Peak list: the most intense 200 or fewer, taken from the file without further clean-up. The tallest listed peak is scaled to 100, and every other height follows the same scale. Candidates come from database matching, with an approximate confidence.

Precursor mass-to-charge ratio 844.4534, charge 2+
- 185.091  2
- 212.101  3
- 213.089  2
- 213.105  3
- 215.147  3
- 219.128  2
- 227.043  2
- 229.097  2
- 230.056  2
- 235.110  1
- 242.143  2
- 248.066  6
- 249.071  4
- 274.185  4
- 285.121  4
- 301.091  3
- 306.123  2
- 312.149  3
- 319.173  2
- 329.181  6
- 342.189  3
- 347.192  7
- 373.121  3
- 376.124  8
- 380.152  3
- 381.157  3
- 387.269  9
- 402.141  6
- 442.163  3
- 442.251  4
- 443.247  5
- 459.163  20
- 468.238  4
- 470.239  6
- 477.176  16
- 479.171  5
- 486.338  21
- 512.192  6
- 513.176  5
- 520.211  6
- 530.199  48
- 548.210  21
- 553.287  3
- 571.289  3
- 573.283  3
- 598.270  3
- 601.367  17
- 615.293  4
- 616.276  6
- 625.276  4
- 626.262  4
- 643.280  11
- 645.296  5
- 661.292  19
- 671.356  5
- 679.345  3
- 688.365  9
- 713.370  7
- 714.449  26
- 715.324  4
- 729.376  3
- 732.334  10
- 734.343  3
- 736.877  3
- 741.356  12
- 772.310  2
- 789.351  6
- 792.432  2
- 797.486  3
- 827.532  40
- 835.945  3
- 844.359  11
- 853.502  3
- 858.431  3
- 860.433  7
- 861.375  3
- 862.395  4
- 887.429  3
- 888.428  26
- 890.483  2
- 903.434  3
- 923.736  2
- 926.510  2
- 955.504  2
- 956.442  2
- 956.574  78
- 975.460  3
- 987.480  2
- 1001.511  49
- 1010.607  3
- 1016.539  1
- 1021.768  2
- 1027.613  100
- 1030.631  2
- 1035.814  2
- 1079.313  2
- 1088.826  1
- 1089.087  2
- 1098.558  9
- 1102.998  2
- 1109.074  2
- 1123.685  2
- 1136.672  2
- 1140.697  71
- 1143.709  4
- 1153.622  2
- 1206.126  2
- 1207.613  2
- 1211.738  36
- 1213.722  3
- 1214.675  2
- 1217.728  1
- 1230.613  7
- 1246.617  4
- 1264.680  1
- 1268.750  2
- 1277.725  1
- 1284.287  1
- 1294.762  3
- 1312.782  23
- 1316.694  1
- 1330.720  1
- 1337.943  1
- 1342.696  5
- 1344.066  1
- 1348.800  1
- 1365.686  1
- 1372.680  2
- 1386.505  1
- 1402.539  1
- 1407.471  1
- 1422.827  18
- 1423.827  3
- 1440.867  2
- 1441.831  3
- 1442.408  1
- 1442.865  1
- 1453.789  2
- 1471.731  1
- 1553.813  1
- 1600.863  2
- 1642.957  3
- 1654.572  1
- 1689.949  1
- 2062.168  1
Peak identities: y2 +VR at 274.185 | y3 +L at 387.269 | y4 +V at 486.338 | y5 +D at 601.367 | y6 +L at 714.449 | y7 +I at 827.532 | y8 +E at 956.574 | y9 +A at 1027.613 | y10 +L at 1140.697 | y11 +A at 1211.738 | y12 +T at 1312.782 | y14 +C(cam)Q at 1600.863 | b2 +SC(cam) at 248.066 | b3 +Q at 376.124 | b4 +T at 477.176 | b5 +A at 548.210 | b6 +L at 661.292 | b7 +A at 732.334 | b8 +E at 861.375 | y12-18 at 1294.762 | y13-18 at 1422.827 | y14-17^2+ at 792.432 | b2-18 at 230.056 | b4-18 at 459.163 | b5-18 at 530.199 | b6-18 at 643.280 | b9-18 at 956.442 | parent-17^2+ at 835.945 | y13-18 13C at 1423.827
Proposed peptide: SC(cam)QTALAEILDVLVR - 0.99
Chemical formula: C72H126N20O24S; Calculated monoisotopic mass: 1686.8975 Da; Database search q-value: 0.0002; Protein match: Isoleucine--tRNA ligase, mitochondrial (Iars2, Q8BIJ6); Position in protein: 818-832; Organism: Mus musculus

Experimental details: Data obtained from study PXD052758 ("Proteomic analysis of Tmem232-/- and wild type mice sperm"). Sample: Mus musculus. Sample conditions: material: sperm from caudal epididymis; time: 8 weeks old; multiplexed genotypes: Tmem232 knockout and wild type. The peptides come from proteins digested with trypsin. The experiment used timsTOF Pro as its mass spectrometer. Note that fragments of known charge are reported as if singly charged.